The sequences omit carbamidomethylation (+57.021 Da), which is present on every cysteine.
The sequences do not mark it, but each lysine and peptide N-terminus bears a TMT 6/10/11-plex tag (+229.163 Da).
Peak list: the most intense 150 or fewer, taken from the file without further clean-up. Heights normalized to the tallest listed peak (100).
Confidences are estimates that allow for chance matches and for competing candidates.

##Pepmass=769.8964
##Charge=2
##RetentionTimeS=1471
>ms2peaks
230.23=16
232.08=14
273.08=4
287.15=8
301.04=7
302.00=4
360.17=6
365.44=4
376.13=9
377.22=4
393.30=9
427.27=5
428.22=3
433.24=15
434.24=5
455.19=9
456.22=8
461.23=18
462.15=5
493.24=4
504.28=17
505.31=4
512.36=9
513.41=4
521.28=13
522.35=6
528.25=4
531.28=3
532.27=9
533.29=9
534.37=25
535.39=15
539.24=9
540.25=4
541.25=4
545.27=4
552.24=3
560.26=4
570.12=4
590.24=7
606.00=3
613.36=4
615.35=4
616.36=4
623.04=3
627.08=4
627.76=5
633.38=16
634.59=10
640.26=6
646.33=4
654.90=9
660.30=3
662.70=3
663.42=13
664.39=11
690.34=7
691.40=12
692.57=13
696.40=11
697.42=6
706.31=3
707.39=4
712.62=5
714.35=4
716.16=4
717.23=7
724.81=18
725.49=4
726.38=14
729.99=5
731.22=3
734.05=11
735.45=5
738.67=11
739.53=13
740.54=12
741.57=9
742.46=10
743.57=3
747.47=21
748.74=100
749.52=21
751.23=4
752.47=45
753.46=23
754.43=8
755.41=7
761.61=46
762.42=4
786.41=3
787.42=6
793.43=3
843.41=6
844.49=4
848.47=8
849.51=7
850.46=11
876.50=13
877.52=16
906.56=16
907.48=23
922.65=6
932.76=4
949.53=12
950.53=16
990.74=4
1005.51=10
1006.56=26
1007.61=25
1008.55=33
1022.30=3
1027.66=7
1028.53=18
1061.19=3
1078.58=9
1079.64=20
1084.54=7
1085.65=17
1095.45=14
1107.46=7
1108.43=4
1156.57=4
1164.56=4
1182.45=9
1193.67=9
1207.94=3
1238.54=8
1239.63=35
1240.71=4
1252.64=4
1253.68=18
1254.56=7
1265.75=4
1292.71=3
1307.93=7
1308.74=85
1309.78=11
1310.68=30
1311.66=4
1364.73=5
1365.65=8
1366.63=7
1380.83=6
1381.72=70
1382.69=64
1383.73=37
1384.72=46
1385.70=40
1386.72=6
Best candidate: ACATGGEETGK
How sure: probable, 90%
Modifications: only the fixed ones
Formula: C57[13C]8H109N15[15N]2O23S
Theoretical neutral mass: 1537.7812 Da
Share of listed intensity explained: 12%
Backbone bonds with an ion: 8 of 10
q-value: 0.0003
Protein match: Retinitis pigmentosa 1-like 1 protein (Rp1l1, Q8CGM2)
Location: 1225-1235
Species: Mus musculus
Peaks accounted for:
y1 376.13
y3 534.37
y4 663.42
y7 906.56
y9 1078.58
b2 461.23
b3 532.27
b4 633.38
b5 690.34
b6 747.47
b7 876.50
b8 1005.51
b4-H2O 615.35
a2 or y2 433.24
a3 or y8²⁺ 504.28
b2 M+1 462.15

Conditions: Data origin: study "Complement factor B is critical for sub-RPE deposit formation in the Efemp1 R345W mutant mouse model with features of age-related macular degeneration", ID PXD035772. Source organism: Mus musculus. Digest: trypsin. Instrument and fragmentation method: Orbitrap Fusion Lumos, CID. Fragments were measured at unit resolution, so match them within 0.5 m/z.